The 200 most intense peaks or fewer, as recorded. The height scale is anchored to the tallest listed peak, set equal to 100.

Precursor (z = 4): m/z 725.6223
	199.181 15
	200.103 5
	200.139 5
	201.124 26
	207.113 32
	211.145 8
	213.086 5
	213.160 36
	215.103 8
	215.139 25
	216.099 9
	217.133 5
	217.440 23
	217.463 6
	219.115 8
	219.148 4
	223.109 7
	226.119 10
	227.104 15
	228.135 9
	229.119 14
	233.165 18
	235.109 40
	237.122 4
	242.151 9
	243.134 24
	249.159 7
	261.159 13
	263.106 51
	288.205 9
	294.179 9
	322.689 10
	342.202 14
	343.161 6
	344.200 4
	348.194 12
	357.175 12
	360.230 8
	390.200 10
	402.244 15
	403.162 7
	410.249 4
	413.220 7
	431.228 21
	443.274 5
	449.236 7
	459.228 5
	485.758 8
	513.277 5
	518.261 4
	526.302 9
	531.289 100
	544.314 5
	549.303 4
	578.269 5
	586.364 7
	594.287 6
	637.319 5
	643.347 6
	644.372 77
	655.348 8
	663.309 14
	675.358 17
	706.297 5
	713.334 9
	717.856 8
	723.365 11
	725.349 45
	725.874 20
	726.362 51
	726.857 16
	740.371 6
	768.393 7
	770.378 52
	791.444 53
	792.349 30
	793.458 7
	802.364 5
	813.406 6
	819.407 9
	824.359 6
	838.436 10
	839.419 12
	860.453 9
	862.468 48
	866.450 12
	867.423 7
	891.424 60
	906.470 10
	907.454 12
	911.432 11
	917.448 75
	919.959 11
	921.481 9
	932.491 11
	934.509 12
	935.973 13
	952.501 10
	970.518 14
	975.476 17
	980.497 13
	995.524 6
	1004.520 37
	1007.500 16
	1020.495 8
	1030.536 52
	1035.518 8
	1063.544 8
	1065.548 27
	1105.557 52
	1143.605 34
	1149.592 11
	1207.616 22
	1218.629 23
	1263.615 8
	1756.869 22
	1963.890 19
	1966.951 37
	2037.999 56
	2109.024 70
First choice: DRVGVQDFLLLENHNSEAAFIENLR, probability 0.99
Mods: none
Formula: C127H199N37O41
Calculated monoisotopic mass: 2898.4624 Da
Mass error: -0.8 ppm
Bond coverage: 14 of 24
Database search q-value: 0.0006
Order not shown by the fragments: D1-Q6, L11-H14, S16-E17, L24-R25
Marked peaks: int. VQ-CO = 200.139; int. LE-CO = 215.139; int. VQ = 228.135; int. FL-CO = 233.165; int. LE = 243.134; int. FL = 261.159; y2+ = 288.205; y5++ = 322.689; int. VQD = 343.161; int. LEN = 357.175; int. FIE = 390.200; y3+ = 402.244; b8++ = 459.228; y4-H2O+ = 513.277; y4+ = 531.289; y5+ = 644.372; b6+ = 655.348; b7+ = 770.378; y6+ = 791.444; y7+ = 862.468; b15-NH3++ = 867.423; b8+ = 917.448; b17-NH3++ = 975.476; b9+ = 1030.536; y18++ = 1065.548; b10+ = 1143.605; y10+ = 1149.592; y11+ = 1263.615; y15+ = 1756.869; b17+ = 1966.951; b18+ = 2037.999; b19+ = 2109.024

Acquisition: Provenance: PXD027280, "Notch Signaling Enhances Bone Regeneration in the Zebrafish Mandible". Sample species: Danio rerio. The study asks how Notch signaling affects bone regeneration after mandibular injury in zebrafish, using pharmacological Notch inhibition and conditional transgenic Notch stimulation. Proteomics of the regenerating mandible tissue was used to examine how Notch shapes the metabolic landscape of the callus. Sample details: material: regenerating mandible tissue. The sample was digested using trypsin. The instrument was Q Exactive HF. Where isotope peaks gave a fragment's charge, it was converted to its singly charged m/z.